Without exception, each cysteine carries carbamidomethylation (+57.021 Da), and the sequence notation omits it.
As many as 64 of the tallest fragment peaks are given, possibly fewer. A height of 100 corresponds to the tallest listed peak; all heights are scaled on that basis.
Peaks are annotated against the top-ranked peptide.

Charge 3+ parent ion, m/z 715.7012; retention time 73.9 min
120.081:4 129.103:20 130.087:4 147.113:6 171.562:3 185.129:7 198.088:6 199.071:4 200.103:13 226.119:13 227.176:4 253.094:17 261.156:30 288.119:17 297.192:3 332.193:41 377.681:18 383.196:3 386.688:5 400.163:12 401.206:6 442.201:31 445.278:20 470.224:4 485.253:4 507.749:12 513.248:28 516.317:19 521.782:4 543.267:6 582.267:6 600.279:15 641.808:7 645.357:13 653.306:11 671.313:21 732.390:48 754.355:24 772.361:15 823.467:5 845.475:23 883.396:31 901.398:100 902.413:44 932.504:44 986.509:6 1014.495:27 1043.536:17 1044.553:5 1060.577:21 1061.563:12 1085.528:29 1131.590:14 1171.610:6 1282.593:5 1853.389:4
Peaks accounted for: 147.113 = y1, 261.156 = y2, 332.193 = y3, 445.278 = y4, 516.317 = y5, 645.357 = y6, 732.390 = y7, 845.475 = y8, 932.504 = y9, 1060.577 = y10, 1131.590 = y11, 253.094 = b2, 400.163 = b3, 513.248 = b4, 600.279 = b5, 671.313 = b6, 772.361 = b7, 386.688 = b7++, 901.398 = b8, 1014.495 = b9, 507.749 = b9++, 1085.528 = b10, 543.267 = b10++, 129.103 = y1-H2O, 130.087 = y1-NH3, 1043.536 = y10-NH3, 521.782 = y10-H2O++, 582.267 = b5-H2O, 653.306 = b6-H2O, 754.355 = b7-H2O, 377.681 = b7-H2O++, 883.396 = b8-H2O, 442.201 = b8-H2O++, 641.808 = b12-H2O++, 485.253 = a4, 185.129 = int(LA), 200.103 = int(AQ), 288.119 = int(SEA), 401.206 = int(LSEA), 120.081 = Imm-F
Shortlist:
* HDFISATELAQSLSEAIANK [0.99]
Elemental formula: C93H149N25O33; Calculated mass: 2144.0750 Da; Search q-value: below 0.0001; Source protein: 6-phosphogluconolactonase (pgl, Q578Q8); Organism: Brucella abortus; Order not shown by the fragments: H1-D2

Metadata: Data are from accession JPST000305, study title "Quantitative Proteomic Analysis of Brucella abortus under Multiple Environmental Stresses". Species sampled: Brucella abortus. Sample conditions: strain: 104-M; material: cells. Protease used: trypsin. Data acquired on Q Exactive.